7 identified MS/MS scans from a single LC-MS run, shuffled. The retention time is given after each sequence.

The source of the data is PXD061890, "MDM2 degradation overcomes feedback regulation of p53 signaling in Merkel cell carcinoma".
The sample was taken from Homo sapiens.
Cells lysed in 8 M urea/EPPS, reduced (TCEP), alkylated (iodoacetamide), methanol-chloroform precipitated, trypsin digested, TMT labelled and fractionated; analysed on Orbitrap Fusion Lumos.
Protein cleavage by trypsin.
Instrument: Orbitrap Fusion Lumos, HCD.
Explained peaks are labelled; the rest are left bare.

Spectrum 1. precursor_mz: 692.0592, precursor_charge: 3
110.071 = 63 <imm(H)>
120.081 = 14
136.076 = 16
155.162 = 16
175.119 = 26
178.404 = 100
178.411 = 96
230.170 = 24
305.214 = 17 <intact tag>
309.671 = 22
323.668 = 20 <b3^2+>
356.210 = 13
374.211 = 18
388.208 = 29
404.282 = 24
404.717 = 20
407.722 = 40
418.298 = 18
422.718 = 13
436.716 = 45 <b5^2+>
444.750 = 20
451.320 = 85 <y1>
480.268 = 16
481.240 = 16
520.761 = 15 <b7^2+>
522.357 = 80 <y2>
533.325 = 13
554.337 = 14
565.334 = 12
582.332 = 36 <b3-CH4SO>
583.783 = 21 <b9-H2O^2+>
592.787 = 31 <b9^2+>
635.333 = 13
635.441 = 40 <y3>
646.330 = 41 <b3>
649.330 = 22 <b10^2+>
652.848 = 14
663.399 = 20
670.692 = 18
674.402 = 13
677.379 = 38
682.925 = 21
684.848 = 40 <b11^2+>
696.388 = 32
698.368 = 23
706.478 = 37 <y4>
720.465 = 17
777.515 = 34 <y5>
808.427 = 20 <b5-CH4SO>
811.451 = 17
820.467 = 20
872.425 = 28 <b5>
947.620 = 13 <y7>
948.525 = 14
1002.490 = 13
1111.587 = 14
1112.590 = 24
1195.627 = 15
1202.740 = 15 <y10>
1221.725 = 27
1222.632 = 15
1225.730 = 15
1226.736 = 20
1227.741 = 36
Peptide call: (+304.21)-M(+15.99)GHPEPASGLAALAK(+304.21)
Est. probability: 98%
Recorded at 26.9 min

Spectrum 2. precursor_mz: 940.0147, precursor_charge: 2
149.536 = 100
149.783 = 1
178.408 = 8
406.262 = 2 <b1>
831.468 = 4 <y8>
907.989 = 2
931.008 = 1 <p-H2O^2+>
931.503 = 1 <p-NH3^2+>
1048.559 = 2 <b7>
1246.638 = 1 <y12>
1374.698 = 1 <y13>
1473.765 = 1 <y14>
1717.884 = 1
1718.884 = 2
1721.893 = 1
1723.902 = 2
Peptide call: (+304.21)-TVQTAQDQAGVTSIR
Est. probability: 90%
Recorded at 12.2 min

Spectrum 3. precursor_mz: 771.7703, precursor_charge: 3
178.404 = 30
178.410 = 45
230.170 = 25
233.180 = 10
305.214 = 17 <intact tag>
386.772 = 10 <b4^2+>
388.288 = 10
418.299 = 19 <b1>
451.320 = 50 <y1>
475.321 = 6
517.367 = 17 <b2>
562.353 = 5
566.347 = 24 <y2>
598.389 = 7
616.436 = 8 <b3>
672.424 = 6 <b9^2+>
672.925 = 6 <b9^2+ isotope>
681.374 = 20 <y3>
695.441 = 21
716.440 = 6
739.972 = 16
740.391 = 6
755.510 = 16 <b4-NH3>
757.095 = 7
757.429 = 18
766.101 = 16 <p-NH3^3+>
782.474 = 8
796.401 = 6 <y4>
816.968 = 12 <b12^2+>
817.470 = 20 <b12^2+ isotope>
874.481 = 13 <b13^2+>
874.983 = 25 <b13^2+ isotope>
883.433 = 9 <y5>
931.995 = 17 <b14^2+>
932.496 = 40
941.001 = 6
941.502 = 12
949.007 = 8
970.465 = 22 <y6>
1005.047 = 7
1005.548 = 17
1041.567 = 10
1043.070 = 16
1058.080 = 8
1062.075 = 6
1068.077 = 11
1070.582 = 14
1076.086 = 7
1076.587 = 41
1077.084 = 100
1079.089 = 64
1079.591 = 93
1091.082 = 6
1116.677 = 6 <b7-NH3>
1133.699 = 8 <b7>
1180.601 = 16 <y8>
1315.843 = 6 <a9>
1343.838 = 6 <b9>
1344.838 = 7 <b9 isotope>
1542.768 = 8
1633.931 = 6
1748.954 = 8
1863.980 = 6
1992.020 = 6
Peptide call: (+304.21)-LVVRPYTPISSDDDK(+304.21)
Est. probability: 99%
Recorded at 35.2 min

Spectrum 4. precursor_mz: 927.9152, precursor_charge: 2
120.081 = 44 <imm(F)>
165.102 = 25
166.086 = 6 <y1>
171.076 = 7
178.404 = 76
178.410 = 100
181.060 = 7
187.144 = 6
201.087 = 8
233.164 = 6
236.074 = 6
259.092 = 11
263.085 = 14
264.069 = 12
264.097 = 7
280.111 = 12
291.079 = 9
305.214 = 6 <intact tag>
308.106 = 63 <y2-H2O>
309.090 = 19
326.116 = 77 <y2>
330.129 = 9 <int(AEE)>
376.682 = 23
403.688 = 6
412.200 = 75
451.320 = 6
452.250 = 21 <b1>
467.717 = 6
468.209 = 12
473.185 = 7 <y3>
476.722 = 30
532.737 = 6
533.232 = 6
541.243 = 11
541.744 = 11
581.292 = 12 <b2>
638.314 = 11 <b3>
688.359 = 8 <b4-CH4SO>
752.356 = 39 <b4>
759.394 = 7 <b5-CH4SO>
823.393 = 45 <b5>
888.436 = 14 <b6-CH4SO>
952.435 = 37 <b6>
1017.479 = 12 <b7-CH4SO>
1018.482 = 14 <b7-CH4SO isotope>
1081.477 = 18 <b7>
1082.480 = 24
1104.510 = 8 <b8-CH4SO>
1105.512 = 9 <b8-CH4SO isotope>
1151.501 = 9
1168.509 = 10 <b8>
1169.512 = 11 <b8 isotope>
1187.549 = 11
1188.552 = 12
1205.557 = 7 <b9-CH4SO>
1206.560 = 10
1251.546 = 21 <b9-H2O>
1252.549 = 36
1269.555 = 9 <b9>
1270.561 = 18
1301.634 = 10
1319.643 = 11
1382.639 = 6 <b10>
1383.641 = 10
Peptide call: (+304.21)-M(+15.99)EGNAEESTLFC(+57.02)F
Est. probability: 99%
Recorded at 60.9 min

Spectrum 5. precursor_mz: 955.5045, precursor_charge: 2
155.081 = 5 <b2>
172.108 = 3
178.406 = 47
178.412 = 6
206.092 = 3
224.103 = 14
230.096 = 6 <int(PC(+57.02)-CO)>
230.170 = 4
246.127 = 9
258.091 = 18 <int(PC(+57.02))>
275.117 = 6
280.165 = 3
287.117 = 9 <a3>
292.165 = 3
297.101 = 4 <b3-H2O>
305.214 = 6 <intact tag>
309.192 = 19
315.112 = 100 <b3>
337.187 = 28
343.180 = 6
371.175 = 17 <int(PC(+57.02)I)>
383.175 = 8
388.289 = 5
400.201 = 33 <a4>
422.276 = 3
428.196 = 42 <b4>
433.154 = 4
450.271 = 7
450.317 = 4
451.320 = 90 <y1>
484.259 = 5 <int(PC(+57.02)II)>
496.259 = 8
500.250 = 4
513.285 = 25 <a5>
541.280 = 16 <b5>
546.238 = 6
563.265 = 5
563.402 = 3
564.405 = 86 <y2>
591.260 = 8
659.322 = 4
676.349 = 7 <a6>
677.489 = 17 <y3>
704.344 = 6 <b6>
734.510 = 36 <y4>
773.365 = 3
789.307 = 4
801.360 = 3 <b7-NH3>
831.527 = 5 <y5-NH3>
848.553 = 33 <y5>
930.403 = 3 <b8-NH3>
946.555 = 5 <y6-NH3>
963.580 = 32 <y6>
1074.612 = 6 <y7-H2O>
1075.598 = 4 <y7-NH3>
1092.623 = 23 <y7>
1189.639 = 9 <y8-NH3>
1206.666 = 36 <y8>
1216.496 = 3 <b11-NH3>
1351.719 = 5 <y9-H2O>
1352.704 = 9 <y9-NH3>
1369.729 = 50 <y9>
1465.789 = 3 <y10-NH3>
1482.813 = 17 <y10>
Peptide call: GPC(+57.02)IIYNEDNGIIK(+304.21)
Est. probability: 99%
Recorded at 33.9 min

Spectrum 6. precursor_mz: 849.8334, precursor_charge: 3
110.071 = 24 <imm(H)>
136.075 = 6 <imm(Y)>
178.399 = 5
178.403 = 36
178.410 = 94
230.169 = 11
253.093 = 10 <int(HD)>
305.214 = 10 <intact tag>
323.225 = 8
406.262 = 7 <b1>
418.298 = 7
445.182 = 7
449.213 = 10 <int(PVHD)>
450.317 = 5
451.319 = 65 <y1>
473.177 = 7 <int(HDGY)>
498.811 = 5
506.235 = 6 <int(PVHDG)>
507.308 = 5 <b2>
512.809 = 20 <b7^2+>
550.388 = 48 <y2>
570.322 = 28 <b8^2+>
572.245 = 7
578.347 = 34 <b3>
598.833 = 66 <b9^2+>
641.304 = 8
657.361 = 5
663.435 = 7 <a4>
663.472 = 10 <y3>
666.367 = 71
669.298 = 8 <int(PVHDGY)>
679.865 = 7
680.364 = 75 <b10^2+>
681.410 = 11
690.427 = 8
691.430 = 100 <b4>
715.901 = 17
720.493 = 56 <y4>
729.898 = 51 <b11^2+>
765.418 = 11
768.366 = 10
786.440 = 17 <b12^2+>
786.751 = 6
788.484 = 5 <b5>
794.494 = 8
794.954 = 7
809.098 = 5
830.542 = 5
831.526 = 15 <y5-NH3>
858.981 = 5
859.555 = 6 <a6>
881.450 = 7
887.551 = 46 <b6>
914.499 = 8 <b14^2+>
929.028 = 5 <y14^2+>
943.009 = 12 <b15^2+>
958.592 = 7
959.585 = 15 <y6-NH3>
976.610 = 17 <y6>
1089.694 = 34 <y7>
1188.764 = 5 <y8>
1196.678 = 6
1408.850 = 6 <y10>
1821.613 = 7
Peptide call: (+304.21)-TTAIPVHDGYVLQQGIVK(+304.21)
Est. probability: 99%
Recorded at 46.7 min

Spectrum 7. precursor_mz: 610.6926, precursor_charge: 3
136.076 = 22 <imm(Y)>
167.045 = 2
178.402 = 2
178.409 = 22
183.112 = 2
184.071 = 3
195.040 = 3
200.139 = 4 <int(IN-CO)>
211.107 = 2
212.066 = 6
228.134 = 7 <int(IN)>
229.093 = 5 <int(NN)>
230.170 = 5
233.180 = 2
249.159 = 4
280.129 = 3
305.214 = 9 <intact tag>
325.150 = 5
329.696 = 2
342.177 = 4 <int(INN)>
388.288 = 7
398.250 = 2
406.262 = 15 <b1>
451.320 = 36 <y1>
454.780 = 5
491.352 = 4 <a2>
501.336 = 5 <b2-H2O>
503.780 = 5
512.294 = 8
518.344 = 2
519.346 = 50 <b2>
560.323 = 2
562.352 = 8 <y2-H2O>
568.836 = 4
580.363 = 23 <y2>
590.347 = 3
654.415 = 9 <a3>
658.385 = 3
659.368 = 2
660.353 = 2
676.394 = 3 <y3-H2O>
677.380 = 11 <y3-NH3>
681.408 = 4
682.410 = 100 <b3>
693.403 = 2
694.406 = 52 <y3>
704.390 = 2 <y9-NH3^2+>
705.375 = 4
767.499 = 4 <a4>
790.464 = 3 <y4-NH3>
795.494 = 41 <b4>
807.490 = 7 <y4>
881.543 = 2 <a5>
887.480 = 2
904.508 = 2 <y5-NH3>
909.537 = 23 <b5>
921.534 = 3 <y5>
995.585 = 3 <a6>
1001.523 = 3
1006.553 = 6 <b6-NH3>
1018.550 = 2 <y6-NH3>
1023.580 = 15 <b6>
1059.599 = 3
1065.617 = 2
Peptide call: (+304.21)-TIYINNLNEK(+304.21)
Est. probability: 99%
Recorded at 33.6 min